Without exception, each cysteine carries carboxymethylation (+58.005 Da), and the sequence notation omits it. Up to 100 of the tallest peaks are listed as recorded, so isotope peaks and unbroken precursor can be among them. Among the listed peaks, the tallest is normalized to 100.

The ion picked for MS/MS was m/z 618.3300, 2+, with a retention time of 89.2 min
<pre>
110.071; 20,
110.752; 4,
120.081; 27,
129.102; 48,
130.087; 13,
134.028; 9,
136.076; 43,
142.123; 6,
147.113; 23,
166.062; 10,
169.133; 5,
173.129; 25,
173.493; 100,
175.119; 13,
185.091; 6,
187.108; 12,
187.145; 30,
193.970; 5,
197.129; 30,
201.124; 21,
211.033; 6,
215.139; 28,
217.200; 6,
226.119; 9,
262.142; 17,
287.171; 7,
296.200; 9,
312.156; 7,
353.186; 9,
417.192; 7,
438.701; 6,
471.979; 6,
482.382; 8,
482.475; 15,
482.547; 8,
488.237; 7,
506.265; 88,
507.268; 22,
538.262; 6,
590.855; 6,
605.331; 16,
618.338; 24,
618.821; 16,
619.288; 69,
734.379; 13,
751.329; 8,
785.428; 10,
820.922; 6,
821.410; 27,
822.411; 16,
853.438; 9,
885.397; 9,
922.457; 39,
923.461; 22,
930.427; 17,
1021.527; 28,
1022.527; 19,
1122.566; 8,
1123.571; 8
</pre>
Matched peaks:
120.081,imm(F)
129.102,y(1)-H2O
130.087,y(1)-NH3
147.113,y(1)
173.129,TV-CO internal
187.145,a(2)
197.129,b(2)-H2O
201.124,TV internal
215.139,b(2)
262.142,y(2)
296.200,b(3)-H2O
506.265,y(4)
507.268,y(4) 13C
605.331,y(5)
618.338,precursor 2+
734.379,y(6)
821.410,y(7)
822.411,y(7) 13C
922.457,y(8)
923.461,y(8) 13C
1021.527,y(9)
1022.527,y(9) 13C
1122.566,y(10)
1123.571,y(10) 13C
Proposed sequence: ITVTSEVPFS[+27.9949]K (0.90)
Modified residues: formylation on S10
Calculated mass: 1234.6445 Da
Precursor mass error: +0.8 ppm
Backbone bonds with an ion: 9 of 10
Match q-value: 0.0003
Neutral mass: 1234.645 Da
Residues the ladder does not order: P8-F9

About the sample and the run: Sample from Homo sapiens. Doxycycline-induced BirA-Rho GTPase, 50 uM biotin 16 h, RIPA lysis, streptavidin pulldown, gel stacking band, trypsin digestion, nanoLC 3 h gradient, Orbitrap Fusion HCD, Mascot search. Recorded for this sample: material: immortalized podocytes, streptavidin pulldown; treatment: BioID bait Cdc42; genotype: wild type. Protein cleavage by trypsin. Acquisition instrument: Orbitrap Fusion.